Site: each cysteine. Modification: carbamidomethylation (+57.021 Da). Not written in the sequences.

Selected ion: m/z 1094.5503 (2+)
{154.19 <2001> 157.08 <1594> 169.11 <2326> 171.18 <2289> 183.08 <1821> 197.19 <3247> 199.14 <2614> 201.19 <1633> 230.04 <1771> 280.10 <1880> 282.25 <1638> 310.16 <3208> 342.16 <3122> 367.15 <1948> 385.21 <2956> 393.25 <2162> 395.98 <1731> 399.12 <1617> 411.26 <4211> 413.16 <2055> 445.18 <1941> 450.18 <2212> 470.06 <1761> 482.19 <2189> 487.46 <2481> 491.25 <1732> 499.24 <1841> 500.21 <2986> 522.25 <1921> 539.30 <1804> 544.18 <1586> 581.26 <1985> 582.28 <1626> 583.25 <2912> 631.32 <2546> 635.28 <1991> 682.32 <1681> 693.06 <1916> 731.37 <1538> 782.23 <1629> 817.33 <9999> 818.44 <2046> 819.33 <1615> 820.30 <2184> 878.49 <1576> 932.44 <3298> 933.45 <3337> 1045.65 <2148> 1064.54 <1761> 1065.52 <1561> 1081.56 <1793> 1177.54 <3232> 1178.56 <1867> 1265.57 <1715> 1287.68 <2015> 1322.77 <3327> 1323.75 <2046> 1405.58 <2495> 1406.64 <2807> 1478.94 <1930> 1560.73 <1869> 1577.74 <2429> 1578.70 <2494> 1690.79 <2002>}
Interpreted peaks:
500.21,y4
817.33,y7
932.44,y8
1405.58,y12
1577.74,y14
1690.79,y15
399.12,b4
157.08,y1-H2O
482.19,y4-H2O
581.26,y5-H2O
583.25,a6
818.44,y7 M+1
1578.70,y14 M+1
Best match: MGIPVITATQMLDSMVNNPR - probable
Modified residues: none
Molecular formula: C92H158N26O29S3
Theoretical neutral mass: 2187.0850 Da
Share of listed intensity explained: 26%
Organism: Trichodesmium erythraeum
Neutral mass: 2187.086 Da
Residues the ladder does not order: M1-P4, T7-A8, T9-L12, S14-V16, N17-R20

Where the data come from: The sample was taken from Trichodesmium erythraeum IMS101. Conditions of this sample: strain: IMS101. Protease used: trypsin. The peptides were measured on Orbitrap Fusion. The fragment scans are low resolution (about ±0.5 m/z).